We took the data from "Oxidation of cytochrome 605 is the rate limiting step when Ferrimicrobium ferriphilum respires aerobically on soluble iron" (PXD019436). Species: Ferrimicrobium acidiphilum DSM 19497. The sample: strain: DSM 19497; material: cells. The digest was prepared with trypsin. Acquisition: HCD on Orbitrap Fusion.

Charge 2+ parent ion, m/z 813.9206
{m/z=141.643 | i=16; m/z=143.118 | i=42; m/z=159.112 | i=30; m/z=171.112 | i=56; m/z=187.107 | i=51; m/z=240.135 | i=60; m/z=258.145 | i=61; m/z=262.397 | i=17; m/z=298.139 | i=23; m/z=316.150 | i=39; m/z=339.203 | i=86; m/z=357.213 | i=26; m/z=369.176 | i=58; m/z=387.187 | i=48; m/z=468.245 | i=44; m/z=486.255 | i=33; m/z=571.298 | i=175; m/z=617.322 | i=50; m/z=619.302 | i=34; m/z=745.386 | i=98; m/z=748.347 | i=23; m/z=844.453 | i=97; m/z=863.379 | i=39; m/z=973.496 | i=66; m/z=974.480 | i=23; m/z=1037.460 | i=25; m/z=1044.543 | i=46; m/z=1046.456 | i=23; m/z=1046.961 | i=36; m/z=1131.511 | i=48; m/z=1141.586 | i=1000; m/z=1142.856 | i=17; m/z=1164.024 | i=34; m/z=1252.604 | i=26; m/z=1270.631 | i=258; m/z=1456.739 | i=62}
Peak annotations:
617.322  y5
745.386  y6 +Q
844.453  y7 +V
973.496  y8 +E
1044.543  y9 +A
1141.586  y10 +P
571.298  y10++
1270.631  y11 +E
1456.739  y13 +SV
171.112  b2 +AV
258.145  b3 +S
357.213  b4 +V
486.255  b5 +E
1252.604  y11-H2O
240.135  b3-H2O
339.203  b4-H2O
468.245  b5-H2O
143.118  a2
159.112  internal VS-CO
187.107  internal VS
298.139  internal EPA
316.150  internal SVE
Candidates, best first:
* AVSVEPAEVQAEIER | confident
PTMs: none | Intensity explained: 85% | Bonds covered: 9 of 14 | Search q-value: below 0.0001 | Species: Ferrimicrobium acidiphilum | Precursor neutral mass: 1625.827 Da